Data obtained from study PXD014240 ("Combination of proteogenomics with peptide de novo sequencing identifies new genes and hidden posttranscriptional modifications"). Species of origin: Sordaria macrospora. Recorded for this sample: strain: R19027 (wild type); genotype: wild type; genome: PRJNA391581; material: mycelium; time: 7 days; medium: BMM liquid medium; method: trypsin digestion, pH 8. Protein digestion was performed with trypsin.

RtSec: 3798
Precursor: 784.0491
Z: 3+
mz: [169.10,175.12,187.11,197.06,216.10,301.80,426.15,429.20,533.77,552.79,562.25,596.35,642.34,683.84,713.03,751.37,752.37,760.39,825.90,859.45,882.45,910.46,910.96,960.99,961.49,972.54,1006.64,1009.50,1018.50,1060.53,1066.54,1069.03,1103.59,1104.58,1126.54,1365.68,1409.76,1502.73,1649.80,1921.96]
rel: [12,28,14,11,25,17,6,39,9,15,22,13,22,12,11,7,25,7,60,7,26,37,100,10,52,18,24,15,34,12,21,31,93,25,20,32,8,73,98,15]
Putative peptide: VDTNTGLFHFDGTFRPC[+57.0215]PLR
ID confidence: 0.90
Modified residues: carbamidomethylation on C17; Calculated mass: 2349.1324 Da; Precursor mass error: -3.0 ppm; Explained intensity: 38%; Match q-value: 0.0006; Taxon: Sordaria macrospora; Order not shown by the fragments: V1-N4, G6-L7, F10-D11, G12-R15, P16-L19
Peak identities:
y1	175.12
a2	187.11
y5	642.34
y15²⁺	910.46
y16²⁺	960.99
y17-NH3²⁺	1009.50
y9	1103.59
y11	1365.68
y12	1502.73
y13	1649.80